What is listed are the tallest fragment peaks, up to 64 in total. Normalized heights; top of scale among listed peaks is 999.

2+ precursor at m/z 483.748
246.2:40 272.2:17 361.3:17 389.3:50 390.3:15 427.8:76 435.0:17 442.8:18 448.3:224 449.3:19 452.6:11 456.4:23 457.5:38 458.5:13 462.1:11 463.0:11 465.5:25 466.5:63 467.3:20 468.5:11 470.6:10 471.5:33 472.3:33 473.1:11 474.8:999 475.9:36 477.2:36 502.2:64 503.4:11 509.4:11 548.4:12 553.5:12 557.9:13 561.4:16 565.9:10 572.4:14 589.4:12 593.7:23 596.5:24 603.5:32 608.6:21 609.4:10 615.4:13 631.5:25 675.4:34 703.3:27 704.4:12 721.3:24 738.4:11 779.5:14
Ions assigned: 246.2 [y2], 389.3 [b3-17], 390.3 [b3-17 M+1], 448.3 [y4], 449.3 [y4 M+1], 474.8 [precursor-18^2], 502.2 [b4-17], 503.4 [b4-17 M+1], 675.4 [y6], 703.3 [b6-18], 721.3 [b6]
Top hit: QYNISDVK (prob. 0.99)
Molecular formula: C42H67N11O15
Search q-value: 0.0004

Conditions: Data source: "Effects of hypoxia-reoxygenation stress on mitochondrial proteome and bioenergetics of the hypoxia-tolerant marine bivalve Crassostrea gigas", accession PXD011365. Species sampled: Magallana gigas. Sample conditions: material: gill mitochondria; extract: phosphoprotein-enriched mitochondrial proteins. The peptides come from proteins digested with trypsin. Low-resolution MS/MS; allow 0.5 m/z on fragment masses.